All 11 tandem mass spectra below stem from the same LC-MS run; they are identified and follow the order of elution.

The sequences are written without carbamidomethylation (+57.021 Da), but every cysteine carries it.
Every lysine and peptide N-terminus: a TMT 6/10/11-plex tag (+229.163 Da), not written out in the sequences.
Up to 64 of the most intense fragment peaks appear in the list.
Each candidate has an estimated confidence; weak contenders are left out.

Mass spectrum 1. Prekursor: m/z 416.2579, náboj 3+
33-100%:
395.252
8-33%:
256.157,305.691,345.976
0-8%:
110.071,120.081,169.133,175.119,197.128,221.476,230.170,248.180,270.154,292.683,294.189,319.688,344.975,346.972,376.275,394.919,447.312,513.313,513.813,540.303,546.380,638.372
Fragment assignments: 230.170: tag ion; 294.189: y4 2+; 376.275: y1
Putative IDs:
  M[Oxidation]IIGPGGK (fairly high)
Bonds covered: 2 of 7
Taxon: Oceanidesulfovibrio marinus
Precursor neutral mass: 1245.752 Da

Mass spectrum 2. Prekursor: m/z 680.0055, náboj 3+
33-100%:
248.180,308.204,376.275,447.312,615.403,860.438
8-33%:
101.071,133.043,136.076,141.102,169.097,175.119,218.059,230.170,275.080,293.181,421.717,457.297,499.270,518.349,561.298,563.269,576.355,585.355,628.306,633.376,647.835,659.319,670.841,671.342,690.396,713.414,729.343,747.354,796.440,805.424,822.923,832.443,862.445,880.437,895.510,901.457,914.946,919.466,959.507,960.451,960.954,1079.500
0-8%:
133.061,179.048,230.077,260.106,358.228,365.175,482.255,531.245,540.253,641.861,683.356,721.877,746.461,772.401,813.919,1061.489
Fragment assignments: 133.043: immonium C(cam); 230.170: tag ion; 275.080: CGG internal; 376.275: y1; 447.312: y2; 499.270: b3-CH4SO; 531.245: y9-NH3 2+; 563.269: b3; 576.355: y3; 633.376: y4; 683.356: b5-CH4SO; 690.396: y5; 729.343: b5-H2O; 747.354: b5; 796.440: b6-CH4SO; 832.443: a6; 860.438: b6; 895.510: b7-CH4SO; 901.457: y8-NH3; 959.507: b7; 1061.489: y9-NH3
Putative IDs:
  M[Oxidation]ADPSIVCGGNGGEAK selected as M+1 (fairly high)
Bonds covered: 9 of 15
Precursor neutral mass: 2036.995 Da (M+1 peak)

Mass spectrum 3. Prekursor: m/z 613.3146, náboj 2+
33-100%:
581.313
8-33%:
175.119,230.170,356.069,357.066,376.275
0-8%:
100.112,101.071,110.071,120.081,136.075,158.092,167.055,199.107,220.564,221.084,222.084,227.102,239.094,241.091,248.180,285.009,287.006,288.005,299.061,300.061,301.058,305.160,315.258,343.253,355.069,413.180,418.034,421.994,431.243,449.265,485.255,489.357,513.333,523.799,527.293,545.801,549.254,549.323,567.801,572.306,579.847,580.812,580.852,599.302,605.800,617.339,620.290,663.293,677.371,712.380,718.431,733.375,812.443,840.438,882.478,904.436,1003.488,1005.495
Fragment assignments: 101.071: immonium Q; 120.081: immonium F; 158.092: y1-NH3; 175.119: y1; 230.170: tag ion; 305.160: y2-NH3; 485.255: b3-CH4SO; 549.254: b3; 581.313: parent-CH4SO 2+; 599.302: b4-CH4SO; 663.293: b4; 677.371: y5; 712.380: b5-CH4SO; 840.438: b6-CH4SO; 904.436: b6
Putative IDs:
  GM[Oxidation]DNLQFR (fairly high)
Bonds covered: 4 of 7
Taxon: Oceanidesulfovibrio marinus
Precursor neutral mass: 1224.615 Da

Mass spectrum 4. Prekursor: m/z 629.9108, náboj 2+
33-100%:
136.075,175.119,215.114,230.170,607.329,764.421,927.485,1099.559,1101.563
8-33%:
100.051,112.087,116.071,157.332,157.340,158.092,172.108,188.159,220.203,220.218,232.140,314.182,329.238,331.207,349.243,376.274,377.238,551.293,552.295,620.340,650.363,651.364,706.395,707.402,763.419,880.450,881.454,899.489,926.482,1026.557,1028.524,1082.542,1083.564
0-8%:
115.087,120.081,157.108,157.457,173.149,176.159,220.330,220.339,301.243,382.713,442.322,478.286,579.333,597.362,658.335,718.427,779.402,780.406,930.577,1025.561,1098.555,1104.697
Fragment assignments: 230.170: tag ion; 301.243: a1; 329.238: b1; 376.274: y1; 442.322: b2; 718.427: y5; 930.577: y7
Putative IDs:
  VIVAEAAK (fairly high)
Bonds covered: 4 of 7
Taxon: Oceanidesulfovibrio marinus
Precursor neutral mass: 1257.807 Da
Looks chimeric with: FTEVGYVGR, 2+, precursor 628.85. Ions: 175.119: y1; 232.140: y2; 331.207: y3; 478.286: b2; 551.293: y5; 607.329: b3; 650.363: y6; 706.395: b4; 763.419: b5; 779.402: y7; 880.450: y8; 926.482: b6

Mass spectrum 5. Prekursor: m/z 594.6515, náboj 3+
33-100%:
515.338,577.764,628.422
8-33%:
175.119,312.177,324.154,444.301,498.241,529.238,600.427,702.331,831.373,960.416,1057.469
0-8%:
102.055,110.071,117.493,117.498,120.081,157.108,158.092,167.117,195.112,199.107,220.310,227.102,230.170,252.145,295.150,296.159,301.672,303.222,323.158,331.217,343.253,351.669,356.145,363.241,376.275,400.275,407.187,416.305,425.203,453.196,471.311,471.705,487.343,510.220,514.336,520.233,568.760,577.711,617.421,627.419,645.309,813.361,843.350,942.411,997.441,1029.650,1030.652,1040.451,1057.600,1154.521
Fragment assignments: 102.055: immonium E; 110.071: immonium H; 120.081: immonium F; 157.108: y1-H2O; 158.092: y1-NH3; 167.117: PP-CO internal; 175.119: y1; 195.112: PP internal; 199.107: PE-CO internal; 227.102: PE internal; 230.170: tag ion; 295.150: y2-NH3; 303.222: a1; 312.177: y2; 323.158: y5 2+; 324.154: PPE internal; 331.217: b1; 351.669: y6 2+; 356.145: PEE internal; 407.187: y7-H2O 2+; 416.305: a2; 444.301: b2; 453.196: PPEE internal; 471.705: y8-H2O 2+; 487.343: a3; 498.241: y4; 510.220: PPEEG internal; 515.338: b3; 520.233: y9-H2O 2+; 529.238: y9 2+; 568.760: y10-H2O 2+; 577.764: y10 2+; 600.427: a4; 628.422: b4; 645.309: y5; 702.331: y6; 813.361: y7-H2O; 831.373: y7; 942.411: y8-H2O; 960.416: y8; 1040.451: y9-NH3; 1057.469: y9; 1154.521: y10
Putative IDs:
  TLAIPPEEGFGEHR (high)
Bonds covered: 12 of 13
Taxon: Oceanidesulfovibrio marinus
Precursor neutral mass: 1780.933 Da

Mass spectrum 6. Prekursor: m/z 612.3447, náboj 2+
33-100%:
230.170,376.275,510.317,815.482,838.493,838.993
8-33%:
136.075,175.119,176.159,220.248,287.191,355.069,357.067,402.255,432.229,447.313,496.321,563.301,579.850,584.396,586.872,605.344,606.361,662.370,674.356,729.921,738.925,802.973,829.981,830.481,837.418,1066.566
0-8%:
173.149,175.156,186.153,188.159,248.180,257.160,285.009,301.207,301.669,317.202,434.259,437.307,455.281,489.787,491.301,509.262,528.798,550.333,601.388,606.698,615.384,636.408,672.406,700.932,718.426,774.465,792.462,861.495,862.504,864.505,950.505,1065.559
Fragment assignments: 136.075: immonium Y; 175.119: y1; 230.170: tag ion; 257.160: y2-NH3; 317.202: b1; 432.229: b2; 550.333: y4; 674.356: b4; 792.462: y6; 837.418: b5; 950.505: b6
Putative IDs:
  SDLEYIVR (fairly high)
Bonds covered: 6 of 7
Taxon: Oceanidesulfovibrio marinus
Precursor neutral mass: 1222.675 Da
Looks chimeric with: GFEVKPLNDK, 3+, precursor 612.04. Ions: 376.275: y1; 434.259: b2; 491.301: y2; 563.301: b3; 605.344: y3; 662.370: b4; 718.426: y4; 815.482: y5

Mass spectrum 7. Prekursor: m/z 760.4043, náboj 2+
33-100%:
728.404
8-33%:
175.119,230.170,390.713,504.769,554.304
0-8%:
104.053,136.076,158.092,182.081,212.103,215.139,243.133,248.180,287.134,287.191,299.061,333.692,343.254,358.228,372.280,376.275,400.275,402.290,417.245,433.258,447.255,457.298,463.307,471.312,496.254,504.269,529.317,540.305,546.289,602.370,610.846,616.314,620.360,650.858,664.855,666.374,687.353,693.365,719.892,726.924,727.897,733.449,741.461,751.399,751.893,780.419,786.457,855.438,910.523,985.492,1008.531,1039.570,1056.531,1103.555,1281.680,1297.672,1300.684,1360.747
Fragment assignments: 104.053: immonium M; 158.092: y1-NH3; 175.119: y1; 230.170: tag ion; 287.134: y2-NH3; 287.191: b1; 372.280: a2; 400.275: b2; 417.245: y3; 471.312: b3; 546.289: y4; 728.404: parent-CH4SO 2+; 751.399: parent-H2O 2+; 751.893: parent-NH3 2+; 910.523: b7-CH4SO; 985.492: y8-CH4SO; 1056.531: y9-CH4SO; 1103.555: b8; 1281.680: b10-CH4SO
Putative IDs:
  GLAM[Oxidation]LNEELER (fairly high)
Bonds covered: 6 of 10
Taxon: Oceanidesulfovibrio marinus
Precursor neutral mass: 1518.794 Da

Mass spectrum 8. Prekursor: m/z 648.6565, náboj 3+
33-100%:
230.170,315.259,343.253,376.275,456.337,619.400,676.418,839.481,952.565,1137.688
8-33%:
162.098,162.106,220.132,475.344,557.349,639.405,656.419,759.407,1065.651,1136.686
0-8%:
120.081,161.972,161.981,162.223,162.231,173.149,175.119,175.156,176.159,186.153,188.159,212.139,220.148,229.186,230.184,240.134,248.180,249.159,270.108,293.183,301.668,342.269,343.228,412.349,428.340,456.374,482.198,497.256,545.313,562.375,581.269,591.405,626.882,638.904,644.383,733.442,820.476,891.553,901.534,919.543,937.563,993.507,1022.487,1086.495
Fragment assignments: 120.081: immonium F; 175.119: y1; 230.170: tag ion; 315.259: a1; 343.253: b1; 545.313: b3; 644.383: b4; 759.407: b5; 1022.487: y9-CH4SO; 1086.495: y9
Putative IDs:
  ISDVDVSSEM[Oxidation]TNFVR (fairly high)
Bonds covered: 6 of 14
Precursor neutral mass: 1942.948 Da

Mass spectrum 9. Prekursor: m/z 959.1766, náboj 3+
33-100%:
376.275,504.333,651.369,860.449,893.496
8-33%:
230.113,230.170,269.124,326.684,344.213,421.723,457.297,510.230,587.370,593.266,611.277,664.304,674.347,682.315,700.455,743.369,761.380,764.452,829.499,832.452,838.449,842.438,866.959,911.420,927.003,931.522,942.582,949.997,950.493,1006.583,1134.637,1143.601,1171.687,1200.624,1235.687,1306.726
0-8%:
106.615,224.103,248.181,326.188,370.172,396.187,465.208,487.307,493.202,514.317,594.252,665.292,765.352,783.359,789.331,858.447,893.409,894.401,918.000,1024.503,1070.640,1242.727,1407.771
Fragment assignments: 230.113: TQ internal; 230.170: tag ion; 269.124: PGN internal; 326.188: y3 2+; 344.213: b1; 370.172: PGNT internal; 376.275: y1; 396.187: PSGPG internal; 457.297: b2; 487.307: y2-NH3; 504.333: y2; 510.230: PSGPGN internal; 514.317: b3; 587.370: y3-CH4SO; 651.369: y3; 674.347: b4; 700.455: y4-CH4SO; 743.369: b5-H2O; 761.380: b5; 764.452: y4; 829.499: y5-CH4SO; 832.452: a6; 838.449: y13 2+; 842.438: b6-H2O; 858.447: y14-NH3 2+; 860.449: b6; 866.959: y14 2+; 893.496: y5; 942.582: y6-CH4SO; 949.997: y16-H2O 2+; 950.493: y16-NH3 2+; 1006.583: y6; 1070.640: y7-CH4SO; 1134.637: y7; 1143.601: b9; 1171.687: y8-CH4SO; 1200.624: b10; 1235.687: y8; 1242.727: y9-CH4SO; 1306.726: y9; 1407.771: y10
Putative IDs:
  NLGCSVVPSGPGNTATQIEIM[Oxidation]QK (high)
Bonds covered: 18 of 22
Taxon: Oceanidesulfovibrio marinus
Precursor neutral mass: 2874.508 Da

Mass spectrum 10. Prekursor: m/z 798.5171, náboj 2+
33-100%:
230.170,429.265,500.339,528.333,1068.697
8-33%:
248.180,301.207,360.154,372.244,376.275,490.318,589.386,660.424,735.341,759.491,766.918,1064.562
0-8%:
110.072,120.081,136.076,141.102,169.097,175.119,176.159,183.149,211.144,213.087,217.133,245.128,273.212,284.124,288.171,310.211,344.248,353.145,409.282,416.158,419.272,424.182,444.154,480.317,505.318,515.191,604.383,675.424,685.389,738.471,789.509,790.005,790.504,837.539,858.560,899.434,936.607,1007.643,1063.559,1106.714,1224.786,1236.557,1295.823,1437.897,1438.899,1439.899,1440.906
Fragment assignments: 183.149: PI-CO internal; 211.144: PI internal; 230.170: tag ion; 273.212: a1; 301.207: b1; 310.211: VPI internal; 344.248: a2; 372.244: b2; 376.275: y1; 409.282: VPIV internal; 429.265: b3; 480.317: PIVVA internal; 490.318: y2; 500.339: a4; 528.333: b4; 589.386: y3; 604.383: y10-NH3 2+; 660.424: y4; 738.471: b6; 759.491: y5; 789.509: parent-H2O 2+; 790.005: parent-NH3 2+; 790.504: parent-NH3 2+ M+1; 837.539: b7; 858.560: y6; 936.607: b8; 1007.643: b9; 1068.697: y8; 1106.714: b10; 1224.786: y10; 1295.823: y11
Putative IDs:
  AAGVPIVVAVNK (high)
Bonds covered: 10 of 11
Taxon: Oceanidesulfovibrio marinus
Precursor neutral mass: 1595.020 Da

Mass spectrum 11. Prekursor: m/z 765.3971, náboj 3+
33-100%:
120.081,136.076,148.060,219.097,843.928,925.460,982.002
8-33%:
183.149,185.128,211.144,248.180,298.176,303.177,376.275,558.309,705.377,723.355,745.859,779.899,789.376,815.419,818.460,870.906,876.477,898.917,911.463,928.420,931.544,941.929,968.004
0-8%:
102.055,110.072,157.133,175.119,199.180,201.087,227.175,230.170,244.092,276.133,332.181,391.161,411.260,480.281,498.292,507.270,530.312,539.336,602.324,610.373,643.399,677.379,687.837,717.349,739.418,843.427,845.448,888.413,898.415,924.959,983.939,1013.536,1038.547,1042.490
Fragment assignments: 102.055: immonium E; 136.076: immonium Y; 148.060: y1; 157.133: AL-CO internal; 185.128: AL internal; 199.180: LL-CO internal; 201.087: y2-H2O; 219.097: y2; 227.175: LL internal; 230.170: tag ion; 332.181: y3; 530.312: b3; 643.399: b4; 687.837: b10 2+; 723.355: b11 2+; 779.899: b12 2+; 815.419: b13 2+; 843.928: b14 2+; 845.448: b6; 925.460: b15 2+; 982.002: b16 2+; 1038.547: b17 2+
Putative IDs:
  TQALSDEDREALAGYLLAE (high)
Bonds covered: 12 of 18
Precursor neutral mass: 2293.169 Da

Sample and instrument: The sample is from Oceanidesulfovibrio marinus. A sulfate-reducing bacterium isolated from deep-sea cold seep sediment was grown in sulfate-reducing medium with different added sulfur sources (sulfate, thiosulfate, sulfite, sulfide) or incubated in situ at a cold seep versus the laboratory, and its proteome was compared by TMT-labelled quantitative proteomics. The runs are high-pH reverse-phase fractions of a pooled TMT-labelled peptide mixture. Experimental condition: run type: fraction series; strain: CS1; material: cells. Proteolysis was carried out with trypsin. Instrument: Q Exactive Plus; fragmentation: HCD.